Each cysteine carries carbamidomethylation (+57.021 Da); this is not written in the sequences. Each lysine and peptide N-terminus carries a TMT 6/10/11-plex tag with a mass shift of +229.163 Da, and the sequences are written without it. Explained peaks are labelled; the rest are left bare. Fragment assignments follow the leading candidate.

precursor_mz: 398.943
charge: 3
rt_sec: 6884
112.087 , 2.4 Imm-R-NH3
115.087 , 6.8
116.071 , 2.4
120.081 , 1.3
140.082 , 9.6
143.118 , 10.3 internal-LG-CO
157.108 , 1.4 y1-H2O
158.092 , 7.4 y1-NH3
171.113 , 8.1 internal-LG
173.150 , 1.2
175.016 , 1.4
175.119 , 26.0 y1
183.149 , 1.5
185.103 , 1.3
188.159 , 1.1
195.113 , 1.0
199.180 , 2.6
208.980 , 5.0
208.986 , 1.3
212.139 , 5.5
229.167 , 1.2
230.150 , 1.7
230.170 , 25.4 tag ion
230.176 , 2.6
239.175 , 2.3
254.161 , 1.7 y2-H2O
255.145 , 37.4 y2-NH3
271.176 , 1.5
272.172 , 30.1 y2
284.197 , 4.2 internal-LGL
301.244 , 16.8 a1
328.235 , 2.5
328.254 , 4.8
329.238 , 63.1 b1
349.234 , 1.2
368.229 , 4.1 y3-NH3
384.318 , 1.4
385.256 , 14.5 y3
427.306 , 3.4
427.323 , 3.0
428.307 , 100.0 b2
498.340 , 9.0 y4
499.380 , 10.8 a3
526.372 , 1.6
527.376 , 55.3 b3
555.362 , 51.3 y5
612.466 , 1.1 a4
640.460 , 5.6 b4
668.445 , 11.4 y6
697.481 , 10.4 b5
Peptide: VVVLGLLPR (0.99)
Elemental formula: C54[13C]4H104N13[15N]O12
Bonds covered: 8 of 8
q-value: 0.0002
Stretches of unproven order: none

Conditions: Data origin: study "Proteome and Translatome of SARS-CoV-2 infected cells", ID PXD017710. The biological material was derived from Homo sapiens. Experimental condition: run type: fraction series; material: cells; fraction: 8. The proteins were cleaved with trypsin. The spectra come from Q Exactive HF, and fragmentation was by HCD.